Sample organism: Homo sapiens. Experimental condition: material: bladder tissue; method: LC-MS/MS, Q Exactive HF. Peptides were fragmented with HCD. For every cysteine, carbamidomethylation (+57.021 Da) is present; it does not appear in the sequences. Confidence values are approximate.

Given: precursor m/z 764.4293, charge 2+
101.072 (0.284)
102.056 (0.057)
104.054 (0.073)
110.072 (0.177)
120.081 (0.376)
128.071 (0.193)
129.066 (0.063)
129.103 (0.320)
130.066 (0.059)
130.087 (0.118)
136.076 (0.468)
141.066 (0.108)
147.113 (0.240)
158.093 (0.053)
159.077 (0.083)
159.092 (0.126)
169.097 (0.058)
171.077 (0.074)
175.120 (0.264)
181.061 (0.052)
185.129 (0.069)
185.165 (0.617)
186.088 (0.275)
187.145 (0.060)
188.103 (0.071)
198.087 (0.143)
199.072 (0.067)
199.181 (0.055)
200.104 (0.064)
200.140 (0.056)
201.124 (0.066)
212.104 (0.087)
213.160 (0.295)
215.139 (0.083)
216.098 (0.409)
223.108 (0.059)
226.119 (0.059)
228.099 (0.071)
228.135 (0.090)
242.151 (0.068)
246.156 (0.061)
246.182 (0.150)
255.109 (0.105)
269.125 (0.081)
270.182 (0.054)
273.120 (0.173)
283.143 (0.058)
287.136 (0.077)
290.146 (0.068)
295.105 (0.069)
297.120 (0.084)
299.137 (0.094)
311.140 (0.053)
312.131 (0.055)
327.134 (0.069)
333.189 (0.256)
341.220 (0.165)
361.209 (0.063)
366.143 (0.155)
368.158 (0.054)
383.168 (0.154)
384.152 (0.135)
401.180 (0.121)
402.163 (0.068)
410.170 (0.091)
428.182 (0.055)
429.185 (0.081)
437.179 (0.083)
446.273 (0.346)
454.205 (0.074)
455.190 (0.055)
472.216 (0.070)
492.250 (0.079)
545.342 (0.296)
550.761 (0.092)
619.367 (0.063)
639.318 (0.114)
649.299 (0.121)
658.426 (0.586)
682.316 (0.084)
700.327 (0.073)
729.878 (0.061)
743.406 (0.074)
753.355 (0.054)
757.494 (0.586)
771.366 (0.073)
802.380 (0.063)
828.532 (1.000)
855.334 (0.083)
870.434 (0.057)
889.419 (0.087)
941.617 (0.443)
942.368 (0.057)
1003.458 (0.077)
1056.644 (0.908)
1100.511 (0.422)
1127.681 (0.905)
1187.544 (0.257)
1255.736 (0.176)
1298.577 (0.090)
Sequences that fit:
1. GGASQADLAVLVISAR	99%
Chemical formula: C65H114N20O22 | Bonds covered: 13 of 15 | Residues the ladder does not order: G1-A3
Annotation: y8+ at 828.532; y10+ at 1056.644; y11+ at 1127.681; internal-VL-CO at 185.165; y6+ at 658.426; y7+ at 757.494; y9+ at 941.617; internal-SQ at 216.098; y4+ at 446.273; y5+ at 545.342; internal-VL at 213.160; imm Q at 101.072; b3+ at 186.088; y1+ at 175.120; y3+ at 333.189; y12+ at 1255.736; b4+ at 273.120; b5-H2O+ at 383.168; internal-SQ-H2O at 198.087; b5-NH3+ at 384.152; b5+ at 401.180; internal-AS-H2O at 141.066; b4-H2O+ at 255.109; b8-H2O+ at 682.316; internal-AS at 159.077; internal-ASQ-H2O at 269.125; internal-ASQ at 287.136; b6-H2O+ at 454.205; b8+ at 700.327; b9+ at 771.366; internal-SQ-CO at 188.103; b6+ at 472.216; internal-LA at 185.129; internal-SQAD at 402.163; internal-IS at 201.124; internal-QA at 200.104; y12-H2O++ at 619.367; internal-GA at 129.066; y2+ at 246.156; b10+ at 870.434; b6-NH3+ at 455.190; b9-H2O+ at 753.355; a3+ at 158.093